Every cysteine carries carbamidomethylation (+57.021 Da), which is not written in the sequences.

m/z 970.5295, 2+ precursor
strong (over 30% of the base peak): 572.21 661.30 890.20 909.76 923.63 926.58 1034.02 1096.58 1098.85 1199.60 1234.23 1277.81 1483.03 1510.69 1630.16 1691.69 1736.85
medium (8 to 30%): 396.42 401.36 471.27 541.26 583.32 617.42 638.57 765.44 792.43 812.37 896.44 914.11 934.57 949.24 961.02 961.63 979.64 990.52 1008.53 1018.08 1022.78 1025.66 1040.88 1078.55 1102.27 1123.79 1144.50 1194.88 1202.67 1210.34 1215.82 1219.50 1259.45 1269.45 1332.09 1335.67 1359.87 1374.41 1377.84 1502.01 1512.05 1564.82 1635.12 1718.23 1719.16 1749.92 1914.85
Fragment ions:
ion	m/z
y8	923.63
y10 +SL	1123.79
y11 +A	1194.88
y14 +LGF	1512.05
y17++ +GEE	914.11
b12	1269.45
b14 +LQ	1510.69
b16 +LL	1736.85
y5-NH3	541.26
precursor-H2O++	961.63
Match: LGEELGFASLHDLQLLGK
Match confidence: 0.75

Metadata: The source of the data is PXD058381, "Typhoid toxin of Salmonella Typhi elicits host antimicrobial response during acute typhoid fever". Species: Homo sapiens. Experimental condition: material: blood plasma, immunodepleted of 14 abundant proteins. Cleaved with trypsin. Acquired on LTQ Orbitrap Elite with CID. Low-resolution MS/MS; allow 0.5 m/z on fragment masses.